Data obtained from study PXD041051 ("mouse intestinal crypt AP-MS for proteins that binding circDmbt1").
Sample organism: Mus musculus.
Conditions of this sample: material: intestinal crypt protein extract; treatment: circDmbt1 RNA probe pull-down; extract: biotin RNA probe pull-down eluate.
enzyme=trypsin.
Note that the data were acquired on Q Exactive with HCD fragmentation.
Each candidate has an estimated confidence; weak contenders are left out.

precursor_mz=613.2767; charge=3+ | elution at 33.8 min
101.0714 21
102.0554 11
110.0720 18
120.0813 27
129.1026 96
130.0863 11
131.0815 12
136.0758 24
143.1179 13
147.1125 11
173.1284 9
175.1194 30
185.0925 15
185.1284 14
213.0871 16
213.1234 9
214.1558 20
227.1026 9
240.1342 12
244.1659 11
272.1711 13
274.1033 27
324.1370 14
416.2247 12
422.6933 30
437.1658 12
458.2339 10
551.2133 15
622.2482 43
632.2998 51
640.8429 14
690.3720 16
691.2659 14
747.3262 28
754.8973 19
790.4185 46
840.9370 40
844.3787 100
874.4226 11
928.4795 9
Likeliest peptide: [Carbamidomethyl]-TDYNASVSVPDSSGPER
Conf.: likely, 70%
Competing matches: other - unlikely, 30%
Precursor neutral mass: 1836.808 Da
Peak annotations:
- 844.3787: y8
- 632.2998: y6
- 622.2482: b5
- 422.6933: y8++
- 175.1194: y1
- 747.3262: y7
- 274.1033: b2
- 136.0758: immonium Y
- 213.0871: internal PD
- 551.2133: b4
- 185.0925: internal PD-CO
- 691.2659: b6-H2O
- 437.1658: b3
- 131.0815: a1
- 102.0554: immonium E
- 458.2339: y4
- 227.1026: internal PE